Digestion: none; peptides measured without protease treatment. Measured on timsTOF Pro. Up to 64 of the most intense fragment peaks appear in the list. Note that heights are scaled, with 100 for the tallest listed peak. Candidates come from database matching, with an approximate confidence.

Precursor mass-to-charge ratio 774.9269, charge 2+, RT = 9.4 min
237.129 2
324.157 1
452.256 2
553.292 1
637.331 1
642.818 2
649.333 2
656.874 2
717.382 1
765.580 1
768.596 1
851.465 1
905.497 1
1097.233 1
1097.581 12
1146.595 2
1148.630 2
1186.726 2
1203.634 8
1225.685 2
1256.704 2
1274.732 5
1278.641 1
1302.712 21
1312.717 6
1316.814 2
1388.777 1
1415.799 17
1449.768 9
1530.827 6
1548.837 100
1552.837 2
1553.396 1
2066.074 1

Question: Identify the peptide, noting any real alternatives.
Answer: VHSKPAREQLGVLD (near certain)

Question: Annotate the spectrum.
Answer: 237.129 b2; 452.256 b4; 656.874 y12^2+; 905.497 b8; 1097.581 y10; 1203.634 b11; 1225.685 y11; 1302.712 b12; 1312.717 y12; 1415.799 b13; 1449.768 y13; 1548.837 parent

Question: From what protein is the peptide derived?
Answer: Cytochrome c oxidase subunit 8A, mitochondrial (Cox8a, Q64445), residues 26 to 39.